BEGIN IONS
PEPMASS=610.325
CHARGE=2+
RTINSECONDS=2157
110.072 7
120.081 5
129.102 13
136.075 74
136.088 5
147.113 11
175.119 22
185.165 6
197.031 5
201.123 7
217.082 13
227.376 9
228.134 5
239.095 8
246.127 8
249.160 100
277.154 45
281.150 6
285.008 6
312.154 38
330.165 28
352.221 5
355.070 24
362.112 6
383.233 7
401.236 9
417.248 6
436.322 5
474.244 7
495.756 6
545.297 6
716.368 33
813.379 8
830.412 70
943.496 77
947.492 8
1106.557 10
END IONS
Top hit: LYLNGNQIER (confident)
Protein match: SLIT and NTRK-like protein 4 (SLITRK4, Q8IW52) | Location: 430-439 | Stretches of unproven order: G5-Q7, I8-E9
What each peak is:
136.08 → Imm-Y
175.12 → y1
228.13 → LN internal
249.16 → a2
277.15 → b2
417.25 → y3
716.37 → y6
813.38 → y7-NH3
830.41 → y7
943.50 → y8
1106.56 → y9

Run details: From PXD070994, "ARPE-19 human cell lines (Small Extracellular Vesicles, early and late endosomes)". Taxon: Homo sapiens. Protease used: trypsin. For these measurements the instrument was Q Exactive HF.